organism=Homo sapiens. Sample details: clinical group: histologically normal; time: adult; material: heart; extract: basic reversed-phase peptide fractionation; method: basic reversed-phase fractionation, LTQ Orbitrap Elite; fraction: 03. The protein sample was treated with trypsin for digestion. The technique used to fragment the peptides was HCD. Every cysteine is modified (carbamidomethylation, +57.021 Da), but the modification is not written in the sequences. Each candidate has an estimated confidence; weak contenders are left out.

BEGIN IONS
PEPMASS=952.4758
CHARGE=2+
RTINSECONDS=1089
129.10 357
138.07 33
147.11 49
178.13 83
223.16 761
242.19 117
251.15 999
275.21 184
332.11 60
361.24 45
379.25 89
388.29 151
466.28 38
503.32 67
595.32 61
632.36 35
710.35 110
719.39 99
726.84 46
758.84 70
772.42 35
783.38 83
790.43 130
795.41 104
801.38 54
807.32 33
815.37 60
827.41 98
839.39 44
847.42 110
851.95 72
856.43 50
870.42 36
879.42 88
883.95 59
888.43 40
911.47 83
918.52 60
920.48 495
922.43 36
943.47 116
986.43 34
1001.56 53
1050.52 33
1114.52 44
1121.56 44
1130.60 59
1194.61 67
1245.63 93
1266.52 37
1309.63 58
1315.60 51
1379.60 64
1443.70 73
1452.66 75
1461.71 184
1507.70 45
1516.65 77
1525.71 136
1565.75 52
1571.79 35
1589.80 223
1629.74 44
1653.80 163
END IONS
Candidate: HLKSEDEM[Oxidation]KASEDLKK - 99%
Modified residues: oxidation on M8; Chemical formula: C79H134N22O30S; Precursor mass error: +0.7 ppm; Matched intensity: 88%; Backbone bonds with an ion: 15 of 15; Source protein: Myoglobin (MB, P02144); Protein positions: 49-64; Order not shown by the fragments: none
Peaks accounted for: 129.10 is y1-H2O, 147.11 is y1, 223.16 is a2, 242.19 is LK internal, 251.15 is b2, 275.21 is y2, 332.11 is SED internal, 361.24 is b3-H2O, 379.25 is b3, 388.29 is y3, 466.28 is b4, 503.32 is y4, 595.32 is b5, 632.36 is y5, 710.35 is b6, 719.39 is y6, 758.84 is b13++, 772.42 is y7-H2O, 790.43 is y7, 795.41 is y14-CH4SO++, 815.37 is b14++, 827.41 is y14++, 839.39 is b7, 851.95 is y15-CH4SO++, 870.42 is b15-H2O++, 879.42 is b15++, 883.95 is y15++, 918.52 is y8, 920.48 is p-CH4SO++, 922.43 is b8-CH4SO, 943.47 is p-H2O++, 986.43 is b8, 1001.56 is y9-CH4SO, 1050.52 is b9-CH4SO, 1114.52 is b9, 1121.56 is b10-CH4SO, 1130.60 is y10-CH4SO, 1194.61 is y10, 1245.63 is y11-CH4SO, 1309.63 is y11, 1452.66 is b13-CH4SO, 1461.71 is y13-CH4SO, 1507.70 is y13-H2O, 1516.65 is b13, 1525.71 is y13, 1565.75 is b14-CH4SO, 1589.80 is y14-CH4SO, 1629.74 is b14, 1653.80 is y14